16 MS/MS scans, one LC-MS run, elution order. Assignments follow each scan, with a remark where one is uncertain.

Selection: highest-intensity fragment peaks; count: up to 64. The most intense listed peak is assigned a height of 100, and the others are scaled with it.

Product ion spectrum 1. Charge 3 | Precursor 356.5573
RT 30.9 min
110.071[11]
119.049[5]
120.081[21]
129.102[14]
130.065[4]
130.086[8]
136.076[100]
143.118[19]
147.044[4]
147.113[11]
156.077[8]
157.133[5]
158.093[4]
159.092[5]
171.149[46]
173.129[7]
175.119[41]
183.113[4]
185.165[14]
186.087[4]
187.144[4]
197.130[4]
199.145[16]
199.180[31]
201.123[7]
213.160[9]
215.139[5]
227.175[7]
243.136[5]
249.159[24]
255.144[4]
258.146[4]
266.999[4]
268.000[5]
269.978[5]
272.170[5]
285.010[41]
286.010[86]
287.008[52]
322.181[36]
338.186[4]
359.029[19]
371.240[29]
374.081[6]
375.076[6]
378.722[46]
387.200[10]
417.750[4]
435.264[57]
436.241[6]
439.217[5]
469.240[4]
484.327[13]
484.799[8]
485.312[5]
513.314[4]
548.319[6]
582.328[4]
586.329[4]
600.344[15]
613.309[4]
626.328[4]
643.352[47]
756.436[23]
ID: VVLIGGK(me)PDR
Reliability: 0.85
Not ruled out: another sequence or form (0.15)
Bonds covered: 7 of 9
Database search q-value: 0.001
From protein: Heterogeneous nuclear ribonucleoprotein K (HNRNPK, P61978)
Residues the ladder does not order: G6-K7, P8-D9
Peak annotations:
175.12: y1+
387.20: y3+
586.33: y5+
643.35: y6+
322.18: y6++
756.44: y7+
378.72: y7++
435.26: y8++
484.80: y9++
199.15: b2+
158.09: y1-NH3+
626.33: y6-NH3+
171.15: a2+

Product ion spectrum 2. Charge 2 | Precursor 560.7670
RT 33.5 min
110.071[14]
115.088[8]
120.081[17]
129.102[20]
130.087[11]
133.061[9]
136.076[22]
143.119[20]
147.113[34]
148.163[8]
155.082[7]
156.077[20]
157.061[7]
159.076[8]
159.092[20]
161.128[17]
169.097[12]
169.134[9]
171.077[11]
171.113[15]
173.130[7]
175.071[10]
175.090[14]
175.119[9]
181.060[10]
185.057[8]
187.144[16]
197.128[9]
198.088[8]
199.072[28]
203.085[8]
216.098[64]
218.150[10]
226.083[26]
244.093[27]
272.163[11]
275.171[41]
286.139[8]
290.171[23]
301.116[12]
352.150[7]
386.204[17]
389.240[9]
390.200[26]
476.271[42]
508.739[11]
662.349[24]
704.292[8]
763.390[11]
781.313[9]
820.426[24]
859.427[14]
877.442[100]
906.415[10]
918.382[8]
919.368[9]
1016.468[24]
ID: NEGGTWSVE(me)K
Reliability: 0.90
Bonds covered: 8 of 9
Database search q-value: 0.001
From protein: Methanethiol oxidase (SELENBP1, Q13228)
Residues the ladder does not order: N1-E2
Peak annotations:
147.11: y1+
290.17: y2+
389.24: y3+
476.27: y4+
662.35: y5+
763.39: y6+
820.43: y7+
877.44: y8+
244.09: b2+
301.12: b3+
129.10: y1-H2O+
130.09: y1-NH3+
272.16: y2-H2O+
859.43: y8-H2O+
226.08: b2-H2O+
216.10: a2+
159.08: GT internal
159.09: immonium W

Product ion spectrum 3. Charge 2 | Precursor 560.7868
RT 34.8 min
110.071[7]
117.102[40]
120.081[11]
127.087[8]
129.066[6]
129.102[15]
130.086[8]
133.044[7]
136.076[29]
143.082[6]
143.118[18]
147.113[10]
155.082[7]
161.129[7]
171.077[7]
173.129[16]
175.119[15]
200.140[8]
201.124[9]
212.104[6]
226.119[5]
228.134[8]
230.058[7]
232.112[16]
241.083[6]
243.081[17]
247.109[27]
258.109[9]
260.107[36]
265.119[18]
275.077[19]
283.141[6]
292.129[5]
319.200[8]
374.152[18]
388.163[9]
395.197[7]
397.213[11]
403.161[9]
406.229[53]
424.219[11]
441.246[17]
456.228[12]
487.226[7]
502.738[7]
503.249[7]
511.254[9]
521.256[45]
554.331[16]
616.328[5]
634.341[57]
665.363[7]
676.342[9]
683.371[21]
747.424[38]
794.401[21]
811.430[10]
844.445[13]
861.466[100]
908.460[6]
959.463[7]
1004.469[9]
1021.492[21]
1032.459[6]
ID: not identified

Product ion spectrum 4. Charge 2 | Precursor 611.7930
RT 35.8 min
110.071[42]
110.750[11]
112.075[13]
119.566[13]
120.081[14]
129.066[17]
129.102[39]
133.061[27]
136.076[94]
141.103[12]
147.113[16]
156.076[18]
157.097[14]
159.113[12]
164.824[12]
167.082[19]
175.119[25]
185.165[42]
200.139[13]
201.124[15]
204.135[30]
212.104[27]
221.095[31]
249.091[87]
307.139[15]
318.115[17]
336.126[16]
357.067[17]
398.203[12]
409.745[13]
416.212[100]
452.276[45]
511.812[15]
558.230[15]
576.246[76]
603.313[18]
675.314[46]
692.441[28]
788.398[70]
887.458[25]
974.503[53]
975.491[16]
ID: M(ox)TSVLVC(cam)PDGK
Reliability: 0.99
Bonds covered: 8 of 10
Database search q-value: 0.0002
Residues the ladder does not order: M1-T2, P8-D9
Peak annotations:
147.11: y1+
204.14: y2+
416.21: y4+
576.25: y5+
675.31: y6+
788.40: y7+
887.46: y8+
974.50: y9+
249.09: b2+
336.13: b3+
129.10: y1-H2O+
398.20: y4-H2O+
558.23: y5-H2O+
318.12: b3-H2O+
221.10: a2+

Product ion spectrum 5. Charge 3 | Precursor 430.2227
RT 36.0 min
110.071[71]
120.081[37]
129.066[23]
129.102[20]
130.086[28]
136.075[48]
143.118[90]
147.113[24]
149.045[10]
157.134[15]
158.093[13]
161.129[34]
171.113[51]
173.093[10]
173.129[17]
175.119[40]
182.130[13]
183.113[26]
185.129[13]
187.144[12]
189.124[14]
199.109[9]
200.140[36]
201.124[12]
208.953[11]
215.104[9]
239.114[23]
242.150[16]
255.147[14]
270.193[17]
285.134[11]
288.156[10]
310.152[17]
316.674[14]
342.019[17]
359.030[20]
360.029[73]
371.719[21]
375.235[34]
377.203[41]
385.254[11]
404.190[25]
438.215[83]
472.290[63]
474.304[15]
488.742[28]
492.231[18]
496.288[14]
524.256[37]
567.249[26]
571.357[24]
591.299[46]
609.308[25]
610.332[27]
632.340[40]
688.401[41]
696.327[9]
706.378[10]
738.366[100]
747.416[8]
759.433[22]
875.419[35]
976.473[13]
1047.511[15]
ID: AGIATHFVDSE(me)K
Reliability: 0.85
Not ruled out: another sequence or form (0.15)
Bonds covered: 10 of 11
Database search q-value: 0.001
From protein: 3-hydroxyisobutyryl-CoA hydrolase, mitochondrial (HIBCH, Q6NVY1)
Residues the ladder does not order: S10-E11
Peak annotations:
147.11: y1+
377.20: y3+
492.23: y4+
591.30: y5+
738.37: y6+
875.42: y7+
438.22: y7++
976.47: y8+
488.74: y8++
1047.51: y9+
524.26: y9++
609.31: y11++
129.07: b2+
242.15: b3+
129.10: y1-H2O+
130.09: y1-NH3+
310.15: ATH internal
110.07: immonium H
120.08: immonium F

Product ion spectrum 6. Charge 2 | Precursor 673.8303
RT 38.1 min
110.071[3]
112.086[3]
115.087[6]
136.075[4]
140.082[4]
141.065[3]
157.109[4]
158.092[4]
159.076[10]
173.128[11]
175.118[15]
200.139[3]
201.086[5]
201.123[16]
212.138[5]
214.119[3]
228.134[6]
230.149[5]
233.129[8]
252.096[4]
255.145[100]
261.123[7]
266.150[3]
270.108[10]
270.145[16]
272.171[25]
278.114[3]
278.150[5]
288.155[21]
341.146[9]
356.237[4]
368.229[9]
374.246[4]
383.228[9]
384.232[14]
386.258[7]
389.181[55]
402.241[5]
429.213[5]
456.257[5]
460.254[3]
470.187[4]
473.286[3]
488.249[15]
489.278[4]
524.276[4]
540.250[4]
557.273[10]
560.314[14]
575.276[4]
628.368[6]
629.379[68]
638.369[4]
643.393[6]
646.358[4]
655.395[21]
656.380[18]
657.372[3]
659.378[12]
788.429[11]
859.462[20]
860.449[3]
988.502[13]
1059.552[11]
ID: unassigned

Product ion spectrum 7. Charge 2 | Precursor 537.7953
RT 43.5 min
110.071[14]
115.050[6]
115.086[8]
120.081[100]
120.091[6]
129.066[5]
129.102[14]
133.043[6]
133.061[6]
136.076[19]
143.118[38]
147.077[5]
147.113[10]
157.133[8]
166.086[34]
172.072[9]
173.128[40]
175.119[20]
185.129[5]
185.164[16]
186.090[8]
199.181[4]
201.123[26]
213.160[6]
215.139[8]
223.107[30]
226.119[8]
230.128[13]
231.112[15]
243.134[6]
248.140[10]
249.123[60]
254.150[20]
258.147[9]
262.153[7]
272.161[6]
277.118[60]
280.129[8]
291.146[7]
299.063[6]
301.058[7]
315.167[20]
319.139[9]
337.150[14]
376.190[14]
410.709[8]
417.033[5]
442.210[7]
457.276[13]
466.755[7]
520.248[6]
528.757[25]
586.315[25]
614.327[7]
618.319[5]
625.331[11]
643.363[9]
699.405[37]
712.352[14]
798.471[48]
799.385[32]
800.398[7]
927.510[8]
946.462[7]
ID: FEVIEK(me)PQA
Reliability: 0.90
Bonds covered: 6 of 8
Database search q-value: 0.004
From protein: ATP synthase peripheral stalk subunit F6, mitochondrial (ATP5PF, P18859)
Residues the ladder does not order: P7-A9
Peak annotations:
315.17: y3+
457.28: y4+
586.32: y5+
699.41: y6+
798.47: y7+
927.51: y8+
277.12: b2+
376.19: b3+
618.32: b5+
249.12: a2+
120.08: immonium F

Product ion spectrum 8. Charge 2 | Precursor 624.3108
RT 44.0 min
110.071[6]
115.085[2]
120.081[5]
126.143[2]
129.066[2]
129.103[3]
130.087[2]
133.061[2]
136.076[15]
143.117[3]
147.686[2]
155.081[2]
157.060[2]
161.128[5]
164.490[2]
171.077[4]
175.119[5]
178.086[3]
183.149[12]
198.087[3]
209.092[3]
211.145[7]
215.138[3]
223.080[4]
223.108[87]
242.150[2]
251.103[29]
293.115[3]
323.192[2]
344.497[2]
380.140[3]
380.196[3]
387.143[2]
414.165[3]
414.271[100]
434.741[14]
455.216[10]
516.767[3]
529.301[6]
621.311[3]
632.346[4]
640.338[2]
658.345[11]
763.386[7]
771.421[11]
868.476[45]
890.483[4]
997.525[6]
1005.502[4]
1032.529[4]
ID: no reliable match

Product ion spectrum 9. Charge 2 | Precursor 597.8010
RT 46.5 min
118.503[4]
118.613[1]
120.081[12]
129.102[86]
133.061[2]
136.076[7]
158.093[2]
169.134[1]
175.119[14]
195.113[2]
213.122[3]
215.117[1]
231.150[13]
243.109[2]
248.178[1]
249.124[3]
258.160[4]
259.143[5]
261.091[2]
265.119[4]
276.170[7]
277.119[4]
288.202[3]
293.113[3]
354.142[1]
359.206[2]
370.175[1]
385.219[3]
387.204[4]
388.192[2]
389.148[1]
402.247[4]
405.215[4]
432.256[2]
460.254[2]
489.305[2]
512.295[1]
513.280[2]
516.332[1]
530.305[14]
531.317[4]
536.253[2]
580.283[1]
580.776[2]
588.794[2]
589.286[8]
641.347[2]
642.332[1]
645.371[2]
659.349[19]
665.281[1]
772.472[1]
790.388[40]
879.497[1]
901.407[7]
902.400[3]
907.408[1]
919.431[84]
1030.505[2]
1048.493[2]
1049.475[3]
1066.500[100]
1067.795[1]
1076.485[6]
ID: KFEMEQNLR
Reliability: 0.99
Bonds covered: 8 of 8
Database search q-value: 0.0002
From protein: Keratin, type I cytoskeletal 9 (KRT9, P35527)
Residues the ladder does not order: none
Peak annotations:
175.12: y1+
288.20: y2+
402.25: y3+
530.31: y4+
659.35: y5+
790.39: y6+
919.43: y7+
1066.50: y8+
276.17: b2+
405.22: b3+
536.25: b4+
907.41: b7+
158.09: y1-NH3+
385.22: y3-NH3+
512.30: y4-H2O+
513.28: y4-NH3+
902.40: y7-NH3+
1048.49: y8-H2O+
1049.48: y8-NH3+
258.16: b2-H2O+
259.14: b2-NH3+
387.20: b3-H2O+
248.18: a2+
588.79: parent-H2O++
589.29: parent-NH3++
243.11: QN internal
249.12: FE-CO internal
261.09: EM internal
277.12: FE internal
389.15: MEQ internal
120.08: immonium F

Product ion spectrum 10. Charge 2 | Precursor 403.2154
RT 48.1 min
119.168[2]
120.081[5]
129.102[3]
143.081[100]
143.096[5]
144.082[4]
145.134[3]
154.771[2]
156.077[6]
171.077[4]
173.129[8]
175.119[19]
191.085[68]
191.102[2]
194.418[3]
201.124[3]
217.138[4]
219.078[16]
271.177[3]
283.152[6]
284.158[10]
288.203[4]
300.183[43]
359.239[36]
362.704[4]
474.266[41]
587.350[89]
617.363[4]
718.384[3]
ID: SMLDAIR
Reliability: 0.99
Bonds covered: 6 of 6
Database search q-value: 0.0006
From protein: Guanine deaminase (GDA, Q9Y2T3)
Residues the ladder does not order: none
Peak annotations:
175.12: y1+
288.20: y2+
359.24: y3+
474.27: y4+
587.35: y5+
718.38: y6+
219.08: b2+
271.18: y2-NH3+
191.09: a2+

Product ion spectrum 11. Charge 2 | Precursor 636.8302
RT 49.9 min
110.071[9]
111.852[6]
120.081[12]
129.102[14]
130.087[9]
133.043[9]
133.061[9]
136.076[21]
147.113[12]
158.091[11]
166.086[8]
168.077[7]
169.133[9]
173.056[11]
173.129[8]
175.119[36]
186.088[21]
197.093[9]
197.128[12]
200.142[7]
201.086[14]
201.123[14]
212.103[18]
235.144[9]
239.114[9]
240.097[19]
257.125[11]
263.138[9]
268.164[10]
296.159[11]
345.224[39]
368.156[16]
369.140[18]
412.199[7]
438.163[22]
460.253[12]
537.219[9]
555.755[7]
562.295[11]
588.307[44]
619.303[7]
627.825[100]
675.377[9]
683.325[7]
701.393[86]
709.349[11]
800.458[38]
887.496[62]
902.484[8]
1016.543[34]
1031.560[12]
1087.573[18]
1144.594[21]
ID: QGAESVLQN(deam)GLR
Reliability: 0.99
Bonds covered: 10 of 11
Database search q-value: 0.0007
From protein: Sodium-coupled monocarboxylate transporter 2 (SLC5A12, Q1EHB4)
Residues the ladder does not order: G10-L11
Peak annotations:
175.12: y1+
345.22: y3+
460.25: y4+
588.31: y5+
701.39: y6+
800.46: y7+
887.50: y8+
1016.54: y9+
1087.57: y10+
1144.59: y11+
186.09: b2+
257.13: b3+
168.08: b2-H2O+
239.11: b3-H2O+
240.10: b3-NH3+
368.16: b4-H2O+
369.14: b4-NH3+
158.09: a2+
627.83: parent-H2O++
173.06: N(deam)G internal
201.09: AE internal

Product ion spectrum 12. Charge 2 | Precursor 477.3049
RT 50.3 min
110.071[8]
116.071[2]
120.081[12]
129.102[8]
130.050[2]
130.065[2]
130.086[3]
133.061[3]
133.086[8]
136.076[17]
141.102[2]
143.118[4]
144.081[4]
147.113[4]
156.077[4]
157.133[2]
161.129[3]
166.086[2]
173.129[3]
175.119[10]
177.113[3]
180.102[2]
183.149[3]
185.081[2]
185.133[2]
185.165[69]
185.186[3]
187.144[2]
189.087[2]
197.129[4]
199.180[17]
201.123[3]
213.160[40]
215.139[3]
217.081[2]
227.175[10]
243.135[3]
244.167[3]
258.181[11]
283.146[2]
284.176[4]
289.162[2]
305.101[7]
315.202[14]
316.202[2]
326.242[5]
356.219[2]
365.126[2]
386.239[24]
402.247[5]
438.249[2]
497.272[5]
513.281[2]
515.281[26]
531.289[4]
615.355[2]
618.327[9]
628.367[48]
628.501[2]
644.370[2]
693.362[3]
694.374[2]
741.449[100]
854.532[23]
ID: no reliable match

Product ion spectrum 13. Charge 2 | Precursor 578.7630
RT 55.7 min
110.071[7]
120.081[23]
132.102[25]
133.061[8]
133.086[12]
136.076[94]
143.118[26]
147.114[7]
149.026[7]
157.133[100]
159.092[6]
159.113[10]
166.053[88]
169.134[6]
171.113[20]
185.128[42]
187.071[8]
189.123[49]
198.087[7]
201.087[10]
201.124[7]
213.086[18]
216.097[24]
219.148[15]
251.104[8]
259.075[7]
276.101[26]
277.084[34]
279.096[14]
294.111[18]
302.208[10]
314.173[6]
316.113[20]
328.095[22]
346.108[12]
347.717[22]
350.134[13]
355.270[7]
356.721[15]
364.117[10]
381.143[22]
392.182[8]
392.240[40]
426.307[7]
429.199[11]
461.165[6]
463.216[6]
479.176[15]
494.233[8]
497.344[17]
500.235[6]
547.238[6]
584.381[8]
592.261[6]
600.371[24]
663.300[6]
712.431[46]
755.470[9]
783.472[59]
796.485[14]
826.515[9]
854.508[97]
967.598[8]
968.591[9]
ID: ALYDAELSQM(ox)
Reliability: 0.99
Bonds covered: 6 of 9
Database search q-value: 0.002
Residues the ladder does not order: A1-L2, Y3-D4, A5-E6
Peak annotations:
166.05: y1+
294.11: y2+
381.14: y3+
494.23: y4+
185.13: b2+
463.22: b4+
663.30: b6+
276.10: y2-H2O+
277.08: y2-NH3+
364.12: y3-NH3+
157.13: a2+
314.17: AEL internal
316.11: DAE internal
350.13: YDA internal
392.18: LYD internal
429.20: DAEL internal
479.18: YDAE internal
136.08: immonium Y

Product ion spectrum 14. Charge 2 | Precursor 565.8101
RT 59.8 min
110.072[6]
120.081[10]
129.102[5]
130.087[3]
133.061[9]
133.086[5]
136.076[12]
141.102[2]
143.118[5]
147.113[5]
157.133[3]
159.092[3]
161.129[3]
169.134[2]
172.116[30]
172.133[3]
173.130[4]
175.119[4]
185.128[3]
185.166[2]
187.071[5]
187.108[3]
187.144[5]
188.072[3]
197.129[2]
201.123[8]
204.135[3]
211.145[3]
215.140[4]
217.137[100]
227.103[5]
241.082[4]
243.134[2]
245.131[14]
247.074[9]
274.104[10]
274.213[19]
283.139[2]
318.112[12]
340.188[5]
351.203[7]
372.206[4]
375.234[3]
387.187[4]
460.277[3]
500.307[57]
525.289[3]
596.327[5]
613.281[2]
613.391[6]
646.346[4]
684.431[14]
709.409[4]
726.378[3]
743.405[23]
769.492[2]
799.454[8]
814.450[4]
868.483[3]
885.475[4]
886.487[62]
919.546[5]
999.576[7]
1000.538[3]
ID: MISDAIPE(me)LK
Reliability: 0.30
Not ruled out: MISDAIPELK(me) (0.10); another sequence or form (0.60)
Peak annotations (best match):
147.11: y1+
500.31: y4+
613.39: y5+
684.43: y6+
799.45: y7+
886.49: y8+
999.58: y9+
245.13: b2+
129.10: y1-H2O+
130.09: y1-NH3+
868.48: y8-H2O+
217.14: a2+
157.13: AI-CO internal
173.13: IS-CO internal
185.13: AI internal
187.07: DA internal
201.12: IS internal
211.15: IP internal
274.10: SDA internal
387.19: ISDA internal

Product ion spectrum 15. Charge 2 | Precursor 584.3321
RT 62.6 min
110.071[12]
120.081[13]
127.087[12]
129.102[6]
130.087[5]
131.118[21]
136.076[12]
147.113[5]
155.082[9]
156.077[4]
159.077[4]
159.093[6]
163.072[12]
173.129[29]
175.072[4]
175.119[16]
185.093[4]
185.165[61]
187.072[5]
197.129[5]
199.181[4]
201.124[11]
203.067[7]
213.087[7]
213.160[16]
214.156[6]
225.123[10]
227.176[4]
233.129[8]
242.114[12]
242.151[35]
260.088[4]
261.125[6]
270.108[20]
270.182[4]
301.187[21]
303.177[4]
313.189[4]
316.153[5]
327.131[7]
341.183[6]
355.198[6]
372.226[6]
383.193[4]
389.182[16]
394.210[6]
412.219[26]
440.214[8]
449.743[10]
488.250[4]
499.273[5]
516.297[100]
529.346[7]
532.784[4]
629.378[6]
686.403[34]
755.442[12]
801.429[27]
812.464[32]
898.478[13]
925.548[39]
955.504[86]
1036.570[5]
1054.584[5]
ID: LVGPDGIPIMR
Reliability: 0.99
Bonds covered: 8 of 10
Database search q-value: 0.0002
From protein: Glutathione peroxidase 3 (GPX3, P22352)
Residues the ladder does not order: P8-M10
Peak annotations:
175.12: y1+
516.30: y4+
629.38: y5+
686.40: y6+
801.43: y7+
898.48: y8+
449.74: y8++
955.50: y9+
1054.58: y10+
213.16: b2+
270.18: b3+
499.27: y4-NH3+
1036.57: y10-H2O+
185.17: a2+
127.09: GP-CO internal
155.08: GP internal
185.09: PD-CO internal
213.09: PD internal
270.11: GPD internal
327.13: GPDG internal
383.19: PDGI internal

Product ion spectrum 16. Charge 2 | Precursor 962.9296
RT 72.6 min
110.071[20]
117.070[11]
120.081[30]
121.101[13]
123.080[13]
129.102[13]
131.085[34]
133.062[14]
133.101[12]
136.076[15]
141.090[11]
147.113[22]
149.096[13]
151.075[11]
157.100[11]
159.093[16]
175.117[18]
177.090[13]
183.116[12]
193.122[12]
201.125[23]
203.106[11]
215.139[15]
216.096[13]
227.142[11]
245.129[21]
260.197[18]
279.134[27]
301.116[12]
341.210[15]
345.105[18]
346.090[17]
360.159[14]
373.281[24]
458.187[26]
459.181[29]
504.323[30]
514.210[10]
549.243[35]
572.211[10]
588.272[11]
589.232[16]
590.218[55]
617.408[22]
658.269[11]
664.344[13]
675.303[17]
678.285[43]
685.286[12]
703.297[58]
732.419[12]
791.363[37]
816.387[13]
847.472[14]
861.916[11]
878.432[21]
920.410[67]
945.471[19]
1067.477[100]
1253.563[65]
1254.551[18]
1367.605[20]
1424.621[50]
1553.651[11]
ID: ISGNEGNWFEIEMNER
Reliability: 0.99
Bonds covered: 11 of 15
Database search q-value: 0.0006
From protein: Desmoglein-1 (DSG1, Q02413)
Residues the ladder does not order: I1-S2, G3-N4, M13-E15
Peak annotations:
175.12: y1+
549.24: y4+
678.29: y5+
791.36: y6+
920.41: y7+
1067.48: y8+
1253.56: y9+
1367.61: y10+
1424.62: y11+
1553.65: y12+
201.13: b2+
675.30: y10-H2O++
183.12: b2-H2O+
301.12: GNE internal
120.08: immonium F
159.09: immonium W

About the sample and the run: The sample comes from Homo sapiens. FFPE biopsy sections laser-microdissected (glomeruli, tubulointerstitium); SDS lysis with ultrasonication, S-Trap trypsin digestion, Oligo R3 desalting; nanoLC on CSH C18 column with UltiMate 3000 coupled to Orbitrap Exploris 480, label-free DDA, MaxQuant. Conditions of this sample: material: laser-microdissected kidney biopsy tissue (FFPE); clinical group: idiopathic nephrotic syndrome. Protein digestion was performed with trypsin. Setup: Orbitrap Exploris 480, HCD.